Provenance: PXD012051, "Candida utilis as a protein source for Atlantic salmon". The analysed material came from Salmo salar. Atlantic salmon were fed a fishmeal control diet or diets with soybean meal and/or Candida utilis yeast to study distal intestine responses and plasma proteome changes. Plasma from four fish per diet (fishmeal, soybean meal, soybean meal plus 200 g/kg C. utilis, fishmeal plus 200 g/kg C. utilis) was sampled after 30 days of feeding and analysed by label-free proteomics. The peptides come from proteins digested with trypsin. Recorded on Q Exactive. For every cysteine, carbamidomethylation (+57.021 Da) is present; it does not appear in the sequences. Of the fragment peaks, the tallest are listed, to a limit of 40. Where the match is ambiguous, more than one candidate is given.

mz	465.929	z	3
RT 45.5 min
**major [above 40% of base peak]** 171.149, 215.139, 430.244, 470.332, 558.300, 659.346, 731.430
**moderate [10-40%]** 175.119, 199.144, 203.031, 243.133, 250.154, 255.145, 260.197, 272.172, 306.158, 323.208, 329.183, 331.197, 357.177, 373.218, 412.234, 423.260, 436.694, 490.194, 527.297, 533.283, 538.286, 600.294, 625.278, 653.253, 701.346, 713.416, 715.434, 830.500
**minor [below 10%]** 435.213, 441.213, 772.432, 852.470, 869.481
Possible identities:
1. GFKPPPITGQTPR 0.99
Mods: none
Explained intensity: 33%
Cleavages seen: 8 of 12
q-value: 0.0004
Protein match: ferroxidase (f5, A0A1S3NXF1)
Residues: 1302-1314
Neutral mass: 1394.765 Da
Stretches of unproven order: G1-P4, G9-Q10
Fragment assignments: 175.119: y1 | 255.145: y2-17 | 272.172: y2 | 323.208: internal KPP | 373.218: y3 | 412.234: b4-18 | 430.244: b4 | 527.297: b5 | 558.300: y5 | 659.346: y6 | 772.432: y7 | 869.481: y8